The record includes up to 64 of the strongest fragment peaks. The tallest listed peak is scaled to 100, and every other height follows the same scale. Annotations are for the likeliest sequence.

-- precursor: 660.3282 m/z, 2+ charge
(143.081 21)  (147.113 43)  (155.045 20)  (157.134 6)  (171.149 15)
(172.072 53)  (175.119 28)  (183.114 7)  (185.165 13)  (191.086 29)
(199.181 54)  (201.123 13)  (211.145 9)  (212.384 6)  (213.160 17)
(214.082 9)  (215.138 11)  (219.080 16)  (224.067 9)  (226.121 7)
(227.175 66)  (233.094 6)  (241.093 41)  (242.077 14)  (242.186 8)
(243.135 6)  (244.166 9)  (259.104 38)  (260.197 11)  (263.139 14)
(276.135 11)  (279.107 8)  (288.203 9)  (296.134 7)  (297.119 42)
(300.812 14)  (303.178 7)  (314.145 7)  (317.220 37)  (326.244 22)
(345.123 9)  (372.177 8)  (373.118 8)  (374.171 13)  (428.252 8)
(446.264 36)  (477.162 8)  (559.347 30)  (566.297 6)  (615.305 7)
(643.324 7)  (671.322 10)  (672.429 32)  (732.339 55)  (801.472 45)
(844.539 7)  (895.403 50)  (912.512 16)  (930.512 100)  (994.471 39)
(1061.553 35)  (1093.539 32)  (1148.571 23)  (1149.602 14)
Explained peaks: {"y1": 147.113, "b2-NH3": 155.045, "b2": 172.072, "internal-SM-CO": 191.086, "internal-IL-CO": 199.181, "internal-EI-CO": 215.138, "internal-SM": 219.080, "internal-IL": 227.175, "b3-H2O": 241.093, "b3-NH3": 242.077, "y2-H2O": 242.186, "internal-EI": 243.135, "b3": 259.104, "y2": 260.197, "y3": 317.220, "internal-EEI": 372.177, "b4-NH3": 373.118, "y4-H2O": 428.252, "y4": 446.264, "internal-SMEE": 477.162, "y5": 559.347, "y6": 672.429, "y7": 801.472, "y8-H2O": 912.512, "y8": 930.512, "y9": 1061.553, "y10": 1148.571}
Top hit: GNSMEEILEGLK - 0.99
Modifications: none | Molecular formula: C55H94N14O21S | Theoretical neutral mass: 1318.6439 Da | Precursor error: -1.5 ppm | Bond coverage: 10 of 11 | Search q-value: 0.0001 | Observed mass: 1318.642 Da

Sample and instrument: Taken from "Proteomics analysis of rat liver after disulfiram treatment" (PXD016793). Organism(s): Rattus norvegicus. Sample conditions: strain: Sprague-Dawley; material: liver; treatment: none (standard diet alone); dose: 0 mg/kg body weight; medium: standard diet; time: 12 weeks. Cleaved with trypsin. The spectra come from Q Exactive, and fragmentation was by HCD.